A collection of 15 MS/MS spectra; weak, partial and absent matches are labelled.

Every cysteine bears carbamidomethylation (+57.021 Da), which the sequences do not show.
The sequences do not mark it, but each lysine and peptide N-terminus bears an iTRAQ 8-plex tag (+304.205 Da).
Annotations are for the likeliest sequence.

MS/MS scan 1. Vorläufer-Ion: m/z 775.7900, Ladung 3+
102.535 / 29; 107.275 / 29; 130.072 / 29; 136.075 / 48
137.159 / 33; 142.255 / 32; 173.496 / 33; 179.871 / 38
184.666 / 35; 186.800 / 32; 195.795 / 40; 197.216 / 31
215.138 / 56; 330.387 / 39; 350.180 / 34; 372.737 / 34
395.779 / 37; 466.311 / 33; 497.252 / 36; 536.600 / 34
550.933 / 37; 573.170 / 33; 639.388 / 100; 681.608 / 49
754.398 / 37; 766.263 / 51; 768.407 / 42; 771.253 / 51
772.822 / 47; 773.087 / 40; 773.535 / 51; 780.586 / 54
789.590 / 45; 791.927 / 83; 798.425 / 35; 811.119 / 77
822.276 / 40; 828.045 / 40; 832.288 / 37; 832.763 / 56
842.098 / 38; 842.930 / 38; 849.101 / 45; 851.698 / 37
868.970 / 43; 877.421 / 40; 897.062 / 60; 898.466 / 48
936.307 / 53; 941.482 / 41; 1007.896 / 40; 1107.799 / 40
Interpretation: none found

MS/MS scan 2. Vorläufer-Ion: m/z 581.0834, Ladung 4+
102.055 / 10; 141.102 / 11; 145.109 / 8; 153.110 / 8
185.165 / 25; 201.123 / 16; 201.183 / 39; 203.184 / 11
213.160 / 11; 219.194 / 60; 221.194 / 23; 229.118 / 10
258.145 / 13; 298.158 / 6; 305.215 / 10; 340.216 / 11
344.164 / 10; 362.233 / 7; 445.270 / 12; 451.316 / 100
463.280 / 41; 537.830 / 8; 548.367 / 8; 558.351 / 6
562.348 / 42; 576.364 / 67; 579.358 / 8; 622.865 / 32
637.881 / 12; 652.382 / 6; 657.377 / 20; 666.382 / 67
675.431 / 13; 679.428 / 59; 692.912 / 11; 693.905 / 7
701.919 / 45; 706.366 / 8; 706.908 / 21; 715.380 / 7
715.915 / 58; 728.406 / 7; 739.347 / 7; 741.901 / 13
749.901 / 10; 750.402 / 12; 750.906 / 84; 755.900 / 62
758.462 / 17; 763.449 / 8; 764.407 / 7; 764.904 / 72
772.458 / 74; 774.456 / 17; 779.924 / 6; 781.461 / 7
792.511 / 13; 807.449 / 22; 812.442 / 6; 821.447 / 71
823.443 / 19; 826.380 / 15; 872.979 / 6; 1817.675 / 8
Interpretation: no confident match

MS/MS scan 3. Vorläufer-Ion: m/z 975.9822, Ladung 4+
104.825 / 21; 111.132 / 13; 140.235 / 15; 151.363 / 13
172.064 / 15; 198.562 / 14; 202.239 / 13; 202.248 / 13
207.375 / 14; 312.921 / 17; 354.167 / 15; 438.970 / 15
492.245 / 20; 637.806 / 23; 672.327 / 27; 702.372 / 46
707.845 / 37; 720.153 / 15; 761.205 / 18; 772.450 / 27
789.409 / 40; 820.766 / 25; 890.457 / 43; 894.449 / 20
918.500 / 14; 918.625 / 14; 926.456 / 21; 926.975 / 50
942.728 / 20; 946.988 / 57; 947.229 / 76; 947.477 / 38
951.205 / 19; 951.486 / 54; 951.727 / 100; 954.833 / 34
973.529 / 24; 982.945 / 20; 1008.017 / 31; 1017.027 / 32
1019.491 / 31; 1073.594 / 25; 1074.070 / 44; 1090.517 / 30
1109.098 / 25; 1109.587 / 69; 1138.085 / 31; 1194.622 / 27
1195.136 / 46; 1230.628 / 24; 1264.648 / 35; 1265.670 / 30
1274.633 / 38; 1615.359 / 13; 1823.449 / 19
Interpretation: unknown

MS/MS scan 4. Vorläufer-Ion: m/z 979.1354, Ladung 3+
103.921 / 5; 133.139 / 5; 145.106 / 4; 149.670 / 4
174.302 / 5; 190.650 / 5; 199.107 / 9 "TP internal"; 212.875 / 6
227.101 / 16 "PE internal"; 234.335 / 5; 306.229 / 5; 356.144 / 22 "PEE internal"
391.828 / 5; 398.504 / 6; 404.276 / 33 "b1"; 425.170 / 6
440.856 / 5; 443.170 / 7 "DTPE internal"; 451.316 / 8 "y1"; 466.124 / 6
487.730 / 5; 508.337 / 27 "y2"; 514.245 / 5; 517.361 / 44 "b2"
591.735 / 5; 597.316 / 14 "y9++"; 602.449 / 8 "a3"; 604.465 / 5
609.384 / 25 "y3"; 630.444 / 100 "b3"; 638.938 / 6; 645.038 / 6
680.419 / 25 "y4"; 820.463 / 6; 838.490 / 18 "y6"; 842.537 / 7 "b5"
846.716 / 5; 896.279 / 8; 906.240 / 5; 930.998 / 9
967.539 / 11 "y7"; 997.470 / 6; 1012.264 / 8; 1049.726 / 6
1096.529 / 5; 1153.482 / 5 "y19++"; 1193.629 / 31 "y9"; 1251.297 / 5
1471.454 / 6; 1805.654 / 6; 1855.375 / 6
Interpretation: VLIPDS[+79.9663]SDDEADTPEESAATGK
P(correct): 40%
Close rivals: VLIPDSS[+79.9663]DDEADTPEESAATGK (30%); VLIPDSSDDEADT[+79.9663]PEESAATGK (25%)
Positional isomers that this scan does not fully resolve.

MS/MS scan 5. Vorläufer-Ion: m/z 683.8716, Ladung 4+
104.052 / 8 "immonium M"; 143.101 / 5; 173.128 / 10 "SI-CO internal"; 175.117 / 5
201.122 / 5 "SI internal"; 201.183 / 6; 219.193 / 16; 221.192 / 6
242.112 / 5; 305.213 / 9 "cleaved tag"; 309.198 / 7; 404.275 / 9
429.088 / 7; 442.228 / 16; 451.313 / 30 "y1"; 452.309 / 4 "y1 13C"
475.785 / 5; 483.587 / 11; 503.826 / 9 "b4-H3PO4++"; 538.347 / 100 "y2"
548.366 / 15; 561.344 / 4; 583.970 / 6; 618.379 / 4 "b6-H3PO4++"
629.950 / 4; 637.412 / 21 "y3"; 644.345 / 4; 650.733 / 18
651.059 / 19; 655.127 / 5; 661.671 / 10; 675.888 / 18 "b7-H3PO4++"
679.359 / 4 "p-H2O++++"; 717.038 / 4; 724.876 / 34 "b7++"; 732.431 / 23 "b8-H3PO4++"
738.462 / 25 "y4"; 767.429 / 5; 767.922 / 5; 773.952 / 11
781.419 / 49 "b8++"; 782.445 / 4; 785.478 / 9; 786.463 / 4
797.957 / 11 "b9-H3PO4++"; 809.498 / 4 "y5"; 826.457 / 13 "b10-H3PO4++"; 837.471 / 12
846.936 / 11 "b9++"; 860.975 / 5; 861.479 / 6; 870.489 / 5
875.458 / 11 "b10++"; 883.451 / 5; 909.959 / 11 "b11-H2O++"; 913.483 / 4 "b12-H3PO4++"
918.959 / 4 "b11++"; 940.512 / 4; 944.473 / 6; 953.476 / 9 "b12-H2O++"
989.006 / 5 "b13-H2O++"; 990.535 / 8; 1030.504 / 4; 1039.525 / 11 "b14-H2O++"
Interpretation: S[+79.9663]KSITQDLMGSSATVSK
P(correct): 60%
Close rivals: SKS[+79.9663]ITQDLMGSSATVSK (30%); SKSIT[+79.9663]QDLMGSSATVSK (5%)
Positional isomers that this scan does not fully resolve.

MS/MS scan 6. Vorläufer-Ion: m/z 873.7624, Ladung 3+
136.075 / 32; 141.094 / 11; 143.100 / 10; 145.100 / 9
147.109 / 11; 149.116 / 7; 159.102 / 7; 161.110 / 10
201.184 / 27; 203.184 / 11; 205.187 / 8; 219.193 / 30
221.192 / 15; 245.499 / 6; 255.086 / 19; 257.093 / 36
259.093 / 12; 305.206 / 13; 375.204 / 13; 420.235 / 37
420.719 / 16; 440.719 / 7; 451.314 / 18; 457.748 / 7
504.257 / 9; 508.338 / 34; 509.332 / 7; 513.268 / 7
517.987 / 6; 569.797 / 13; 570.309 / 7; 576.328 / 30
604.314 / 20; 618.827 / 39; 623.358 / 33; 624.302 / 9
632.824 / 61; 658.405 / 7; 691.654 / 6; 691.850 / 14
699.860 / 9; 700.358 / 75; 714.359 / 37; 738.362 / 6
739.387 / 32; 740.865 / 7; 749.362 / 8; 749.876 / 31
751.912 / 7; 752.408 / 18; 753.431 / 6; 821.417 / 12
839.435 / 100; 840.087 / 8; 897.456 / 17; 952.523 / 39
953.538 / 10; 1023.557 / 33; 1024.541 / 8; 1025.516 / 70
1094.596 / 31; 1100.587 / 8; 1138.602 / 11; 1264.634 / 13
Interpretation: no reliable match

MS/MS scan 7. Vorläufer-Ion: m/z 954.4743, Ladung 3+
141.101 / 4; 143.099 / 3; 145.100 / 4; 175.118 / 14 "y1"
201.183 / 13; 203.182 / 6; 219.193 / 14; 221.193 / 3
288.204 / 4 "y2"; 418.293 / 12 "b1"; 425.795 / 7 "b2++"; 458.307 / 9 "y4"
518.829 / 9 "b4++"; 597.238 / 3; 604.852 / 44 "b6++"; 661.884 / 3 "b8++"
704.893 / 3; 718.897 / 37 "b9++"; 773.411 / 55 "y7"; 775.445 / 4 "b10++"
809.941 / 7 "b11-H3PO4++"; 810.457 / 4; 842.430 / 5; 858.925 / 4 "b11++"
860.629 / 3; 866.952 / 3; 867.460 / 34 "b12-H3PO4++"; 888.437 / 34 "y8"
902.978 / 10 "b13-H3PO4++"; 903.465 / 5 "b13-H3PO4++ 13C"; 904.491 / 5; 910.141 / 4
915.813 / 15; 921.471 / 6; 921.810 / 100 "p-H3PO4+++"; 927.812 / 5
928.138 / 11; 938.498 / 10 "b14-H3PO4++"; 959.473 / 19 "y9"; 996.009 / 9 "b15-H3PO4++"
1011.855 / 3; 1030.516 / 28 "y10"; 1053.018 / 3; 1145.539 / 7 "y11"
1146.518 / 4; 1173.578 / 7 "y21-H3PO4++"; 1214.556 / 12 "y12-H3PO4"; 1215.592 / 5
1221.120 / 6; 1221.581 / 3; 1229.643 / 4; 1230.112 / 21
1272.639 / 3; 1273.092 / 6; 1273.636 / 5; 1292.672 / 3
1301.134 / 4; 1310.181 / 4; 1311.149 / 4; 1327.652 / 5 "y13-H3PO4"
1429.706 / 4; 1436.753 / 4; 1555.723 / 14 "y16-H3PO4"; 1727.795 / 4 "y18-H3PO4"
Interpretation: LKGEGDGGNLS[+79.9663]DAAN[+0.9840]GEEAVLR
P(correct): 90%
Close rivals: none

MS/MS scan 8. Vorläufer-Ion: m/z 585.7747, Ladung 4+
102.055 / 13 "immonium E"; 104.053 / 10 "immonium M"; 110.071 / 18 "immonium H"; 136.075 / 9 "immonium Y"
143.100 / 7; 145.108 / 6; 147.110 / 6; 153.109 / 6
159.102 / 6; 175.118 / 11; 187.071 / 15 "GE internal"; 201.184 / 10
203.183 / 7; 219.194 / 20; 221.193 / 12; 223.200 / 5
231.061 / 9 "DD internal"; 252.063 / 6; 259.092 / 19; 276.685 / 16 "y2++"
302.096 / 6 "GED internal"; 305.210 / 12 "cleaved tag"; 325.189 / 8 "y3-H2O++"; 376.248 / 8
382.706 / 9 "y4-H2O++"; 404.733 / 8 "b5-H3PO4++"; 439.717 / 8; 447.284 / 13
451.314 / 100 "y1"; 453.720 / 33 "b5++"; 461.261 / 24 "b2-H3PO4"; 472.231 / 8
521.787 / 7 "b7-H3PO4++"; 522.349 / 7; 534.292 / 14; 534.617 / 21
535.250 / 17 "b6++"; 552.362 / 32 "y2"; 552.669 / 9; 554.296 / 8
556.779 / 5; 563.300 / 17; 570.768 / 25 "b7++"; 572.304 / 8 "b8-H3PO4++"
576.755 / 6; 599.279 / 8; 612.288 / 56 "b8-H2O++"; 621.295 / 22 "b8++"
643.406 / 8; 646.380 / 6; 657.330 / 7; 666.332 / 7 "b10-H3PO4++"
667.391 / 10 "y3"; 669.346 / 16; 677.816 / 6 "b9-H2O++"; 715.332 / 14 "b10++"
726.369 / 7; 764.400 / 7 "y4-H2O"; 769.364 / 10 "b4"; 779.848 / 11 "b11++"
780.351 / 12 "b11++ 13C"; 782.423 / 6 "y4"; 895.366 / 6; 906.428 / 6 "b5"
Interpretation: SS[+79.9663]PIHYATMGEDDTK
P(correct): 75%
Close rivals: S[+79.9663]SPIHYATMGEDDTK (10%)
Positional isomers that this scan does not fully resolve.

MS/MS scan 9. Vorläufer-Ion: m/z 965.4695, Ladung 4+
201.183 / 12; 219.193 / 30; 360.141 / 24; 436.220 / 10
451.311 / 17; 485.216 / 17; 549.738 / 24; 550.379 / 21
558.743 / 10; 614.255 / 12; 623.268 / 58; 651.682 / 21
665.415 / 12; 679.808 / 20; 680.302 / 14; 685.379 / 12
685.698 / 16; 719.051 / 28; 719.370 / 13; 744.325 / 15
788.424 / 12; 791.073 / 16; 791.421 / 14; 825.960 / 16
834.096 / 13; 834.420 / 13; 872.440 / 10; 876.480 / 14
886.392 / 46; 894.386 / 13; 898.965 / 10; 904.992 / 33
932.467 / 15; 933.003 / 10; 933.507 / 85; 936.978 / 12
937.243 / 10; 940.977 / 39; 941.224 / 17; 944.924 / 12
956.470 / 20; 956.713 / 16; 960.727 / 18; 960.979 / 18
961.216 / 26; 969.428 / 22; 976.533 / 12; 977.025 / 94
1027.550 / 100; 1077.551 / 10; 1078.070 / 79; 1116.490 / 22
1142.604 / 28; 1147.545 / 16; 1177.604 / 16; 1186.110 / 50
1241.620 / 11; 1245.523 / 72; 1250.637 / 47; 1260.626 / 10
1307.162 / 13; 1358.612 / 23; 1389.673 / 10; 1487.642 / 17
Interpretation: none found

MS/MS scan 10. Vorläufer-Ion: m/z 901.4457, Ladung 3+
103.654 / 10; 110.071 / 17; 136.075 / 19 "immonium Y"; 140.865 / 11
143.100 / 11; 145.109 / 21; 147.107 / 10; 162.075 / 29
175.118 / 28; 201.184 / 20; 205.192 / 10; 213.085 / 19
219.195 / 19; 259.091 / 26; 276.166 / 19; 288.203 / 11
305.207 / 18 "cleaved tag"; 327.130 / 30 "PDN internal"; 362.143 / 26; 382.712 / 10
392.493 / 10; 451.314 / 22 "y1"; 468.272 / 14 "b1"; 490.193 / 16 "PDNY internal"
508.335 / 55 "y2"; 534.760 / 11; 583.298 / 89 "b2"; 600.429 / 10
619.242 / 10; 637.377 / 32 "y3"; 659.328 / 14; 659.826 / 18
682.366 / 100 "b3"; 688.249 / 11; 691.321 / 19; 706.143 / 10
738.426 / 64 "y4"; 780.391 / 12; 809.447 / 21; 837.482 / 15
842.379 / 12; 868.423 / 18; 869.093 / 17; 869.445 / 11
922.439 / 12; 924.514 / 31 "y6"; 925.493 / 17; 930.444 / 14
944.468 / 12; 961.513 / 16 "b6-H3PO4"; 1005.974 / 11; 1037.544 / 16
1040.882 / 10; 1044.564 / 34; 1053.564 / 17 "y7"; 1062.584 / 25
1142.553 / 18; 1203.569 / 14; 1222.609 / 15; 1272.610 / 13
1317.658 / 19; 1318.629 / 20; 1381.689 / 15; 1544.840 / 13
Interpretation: YDVPS[+79.9663]LTPDNYESVTEGK
P(correct): 70%
Close rivals: YDVPSLT[+79.9663]PDNYESVTEGK (30%)
Positional isomers that this scan does not fully resolve.

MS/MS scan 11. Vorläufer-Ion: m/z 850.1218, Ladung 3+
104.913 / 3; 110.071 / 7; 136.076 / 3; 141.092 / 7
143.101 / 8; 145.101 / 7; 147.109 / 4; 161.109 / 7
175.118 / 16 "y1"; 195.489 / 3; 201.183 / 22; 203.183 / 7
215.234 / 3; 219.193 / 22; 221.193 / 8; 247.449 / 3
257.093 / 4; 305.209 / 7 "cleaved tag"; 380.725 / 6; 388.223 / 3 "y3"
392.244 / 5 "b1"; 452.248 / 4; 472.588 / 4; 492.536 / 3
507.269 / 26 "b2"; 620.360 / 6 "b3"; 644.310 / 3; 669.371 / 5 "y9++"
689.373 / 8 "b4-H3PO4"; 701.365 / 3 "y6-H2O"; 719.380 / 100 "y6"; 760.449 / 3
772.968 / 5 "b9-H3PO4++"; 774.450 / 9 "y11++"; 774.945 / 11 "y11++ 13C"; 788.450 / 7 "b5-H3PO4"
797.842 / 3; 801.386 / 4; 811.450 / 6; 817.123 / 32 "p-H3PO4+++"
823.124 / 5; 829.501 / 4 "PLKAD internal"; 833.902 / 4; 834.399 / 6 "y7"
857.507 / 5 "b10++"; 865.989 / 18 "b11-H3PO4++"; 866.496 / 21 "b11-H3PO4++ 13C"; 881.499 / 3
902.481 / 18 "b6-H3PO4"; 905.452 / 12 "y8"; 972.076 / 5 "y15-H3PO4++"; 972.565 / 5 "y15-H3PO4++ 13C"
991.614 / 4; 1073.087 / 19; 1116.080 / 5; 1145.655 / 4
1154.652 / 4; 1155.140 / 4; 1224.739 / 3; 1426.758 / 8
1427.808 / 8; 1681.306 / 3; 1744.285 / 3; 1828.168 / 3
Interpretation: SDIS[+79.9663]VNPLKADPSFVNR selected as M+1
P(correct): 99%
Close rivals: none

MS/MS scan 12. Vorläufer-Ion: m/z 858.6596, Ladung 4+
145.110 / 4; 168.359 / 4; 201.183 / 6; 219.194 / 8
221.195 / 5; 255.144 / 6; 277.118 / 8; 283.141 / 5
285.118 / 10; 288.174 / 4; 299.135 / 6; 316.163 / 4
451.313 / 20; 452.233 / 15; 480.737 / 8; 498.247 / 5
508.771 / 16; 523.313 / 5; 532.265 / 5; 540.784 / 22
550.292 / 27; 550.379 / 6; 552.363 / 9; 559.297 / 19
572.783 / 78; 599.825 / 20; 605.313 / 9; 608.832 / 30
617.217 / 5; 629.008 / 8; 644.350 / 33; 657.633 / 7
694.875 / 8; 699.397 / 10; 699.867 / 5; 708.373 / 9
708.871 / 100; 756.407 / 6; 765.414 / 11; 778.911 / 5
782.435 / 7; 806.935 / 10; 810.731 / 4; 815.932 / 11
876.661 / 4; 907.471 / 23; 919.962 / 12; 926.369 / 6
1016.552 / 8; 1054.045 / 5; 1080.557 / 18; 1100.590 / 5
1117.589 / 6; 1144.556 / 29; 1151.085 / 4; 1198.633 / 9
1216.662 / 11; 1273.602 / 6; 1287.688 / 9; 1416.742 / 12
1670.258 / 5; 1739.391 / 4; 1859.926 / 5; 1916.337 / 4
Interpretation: unidentified

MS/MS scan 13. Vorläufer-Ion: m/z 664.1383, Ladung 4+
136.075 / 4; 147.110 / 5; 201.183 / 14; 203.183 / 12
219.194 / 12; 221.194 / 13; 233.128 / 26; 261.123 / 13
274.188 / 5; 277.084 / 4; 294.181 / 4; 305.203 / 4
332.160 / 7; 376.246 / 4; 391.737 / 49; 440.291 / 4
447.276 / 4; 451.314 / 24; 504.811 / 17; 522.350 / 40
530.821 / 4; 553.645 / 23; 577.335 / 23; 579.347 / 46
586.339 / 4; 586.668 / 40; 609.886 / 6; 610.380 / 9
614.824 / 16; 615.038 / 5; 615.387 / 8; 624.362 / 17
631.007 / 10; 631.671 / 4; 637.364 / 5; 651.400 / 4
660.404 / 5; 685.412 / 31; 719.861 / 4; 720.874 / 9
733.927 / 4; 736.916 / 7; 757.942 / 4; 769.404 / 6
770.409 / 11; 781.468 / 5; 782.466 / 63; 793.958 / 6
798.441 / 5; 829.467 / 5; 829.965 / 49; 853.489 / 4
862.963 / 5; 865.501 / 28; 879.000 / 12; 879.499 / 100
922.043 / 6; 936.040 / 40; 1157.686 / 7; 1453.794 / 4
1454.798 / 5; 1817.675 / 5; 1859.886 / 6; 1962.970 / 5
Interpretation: none found

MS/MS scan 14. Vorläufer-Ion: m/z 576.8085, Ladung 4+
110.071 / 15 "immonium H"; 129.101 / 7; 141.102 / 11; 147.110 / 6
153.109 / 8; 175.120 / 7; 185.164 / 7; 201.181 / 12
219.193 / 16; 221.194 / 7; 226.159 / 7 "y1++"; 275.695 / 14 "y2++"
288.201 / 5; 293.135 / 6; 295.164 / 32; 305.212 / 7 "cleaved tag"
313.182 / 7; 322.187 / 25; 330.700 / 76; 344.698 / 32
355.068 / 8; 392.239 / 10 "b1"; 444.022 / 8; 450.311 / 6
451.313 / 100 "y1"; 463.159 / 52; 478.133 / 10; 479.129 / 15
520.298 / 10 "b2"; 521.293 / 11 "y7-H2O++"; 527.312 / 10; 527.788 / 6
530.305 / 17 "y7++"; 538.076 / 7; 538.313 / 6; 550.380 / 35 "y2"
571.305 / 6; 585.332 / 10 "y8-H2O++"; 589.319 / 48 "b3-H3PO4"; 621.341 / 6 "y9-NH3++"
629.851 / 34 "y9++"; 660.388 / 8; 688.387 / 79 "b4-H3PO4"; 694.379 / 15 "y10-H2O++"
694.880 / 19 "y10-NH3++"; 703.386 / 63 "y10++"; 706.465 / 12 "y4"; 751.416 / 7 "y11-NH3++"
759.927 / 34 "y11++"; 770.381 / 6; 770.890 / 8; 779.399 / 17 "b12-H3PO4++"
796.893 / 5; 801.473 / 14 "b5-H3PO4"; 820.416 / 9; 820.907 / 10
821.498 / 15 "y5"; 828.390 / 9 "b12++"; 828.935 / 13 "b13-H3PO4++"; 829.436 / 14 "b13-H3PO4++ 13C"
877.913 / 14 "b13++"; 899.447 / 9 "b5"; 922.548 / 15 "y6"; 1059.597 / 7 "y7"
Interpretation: SQS[+79.9663]VLFAQHTN[+0.9840]GVVK
P(correct): 90%
Close rivals: none

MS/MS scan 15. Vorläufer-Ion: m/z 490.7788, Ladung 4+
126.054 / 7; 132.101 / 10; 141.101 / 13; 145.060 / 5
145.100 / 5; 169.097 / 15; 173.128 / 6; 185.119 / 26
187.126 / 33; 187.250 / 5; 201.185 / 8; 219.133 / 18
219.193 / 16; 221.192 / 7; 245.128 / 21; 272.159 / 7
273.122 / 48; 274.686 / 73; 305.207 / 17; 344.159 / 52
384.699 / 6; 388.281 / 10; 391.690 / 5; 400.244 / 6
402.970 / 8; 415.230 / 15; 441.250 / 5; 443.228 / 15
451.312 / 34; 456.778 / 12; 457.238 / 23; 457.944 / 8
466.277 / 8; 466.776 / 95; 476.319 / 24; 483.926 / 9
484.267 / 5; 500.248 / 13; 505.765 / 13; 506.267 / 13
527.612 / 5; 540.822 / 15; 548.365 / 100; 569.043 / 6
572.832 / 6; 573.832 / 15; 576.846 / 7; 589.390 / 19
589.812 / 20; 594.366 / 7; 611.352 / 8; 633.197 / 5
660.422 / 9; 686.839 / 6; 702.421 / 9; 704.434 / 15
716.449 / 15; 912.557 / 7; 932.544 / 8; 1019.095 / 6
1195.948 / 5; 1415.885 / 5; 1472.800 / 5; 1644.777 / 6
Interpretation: unassigned

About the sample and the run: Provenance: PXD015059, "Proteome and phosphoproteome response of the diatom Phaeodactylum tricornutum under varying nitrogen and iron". Sample origin: Phaeodactylum tricornutum. The diatom Phaeodactylum tricornutum was grown under varying iron levels over a diel cycle, or under short-term nitrogen changes with different nitrogen sources. The proteome and phosphoproteome were profiled with iTRAQ labelling to find phosphorylation changes tied to nutrient status. Instrument of acquisition: LTQ Orbitrap Velos.